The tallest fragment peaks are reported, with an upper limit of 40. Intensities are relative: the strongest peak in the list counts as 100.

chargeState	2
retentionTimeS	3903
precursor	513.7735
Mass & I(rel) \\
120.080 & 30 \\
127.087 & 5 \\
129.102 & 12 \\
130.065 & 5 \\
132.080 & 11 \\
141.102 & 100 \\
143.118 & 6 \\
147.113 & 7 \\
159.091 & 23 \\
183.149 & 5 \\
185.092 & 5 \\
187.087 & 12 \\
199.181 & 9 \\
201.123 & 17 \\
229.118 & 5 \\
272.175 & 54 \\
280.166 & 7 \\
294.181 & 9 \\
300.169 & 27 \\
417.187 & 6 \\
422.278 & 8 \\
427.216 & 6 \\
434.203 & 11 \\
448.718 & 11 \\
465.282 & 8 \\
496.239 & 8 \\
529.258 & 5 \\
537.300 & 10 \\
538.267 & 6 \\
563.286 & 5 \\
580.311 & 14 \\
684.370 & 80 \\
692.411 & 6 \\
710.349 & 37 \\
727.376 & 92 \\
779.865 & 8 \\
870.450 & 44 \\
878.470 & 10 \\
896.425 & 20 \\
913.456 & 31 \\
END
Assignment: IWFDK(carb)FK (probable)
Modified residues: carbamylation on K5
Formula: C52H71N11O11
Calculated mass: 1025.5335 Da
Bonds covered: 6 of 6
Taxon: Homo sapiens
Order not shown by the fragments: none
Annotated peaks: y1+ = 147.113, y2+ = 294.181, y3+ = 465.282, y4+ = 580.311, y5+ = 727.376, y6+ = 913.456, b2+ = 300.169, y1-H2O+ = 129.102, y4-NH3+ = 563.286, y5-NH3+ = 710.349, y6-NH3+ = 896.425, y6-NH3++ = 448.718, a2+ = 272.175, int(FDK(carb)) = 434.203, Imm-F = 120.080, Imm-W = 159.091

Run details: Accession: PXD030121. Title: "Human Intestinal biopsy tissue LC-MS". Material from Homo sapiens was analysed. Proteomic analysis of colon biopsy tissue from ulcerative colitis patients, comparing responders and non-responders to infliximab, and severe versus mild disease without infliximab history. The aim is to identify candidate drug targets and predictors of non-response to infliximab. Experimental condition: material: colon biopsy tissue; clinical group: severe ulcerative colitis; treatment: none (no infliximab history). The proteins were cleaved with trypsin. MS instrument: Orbitrap Exploris 480 | fragmentation: HCD.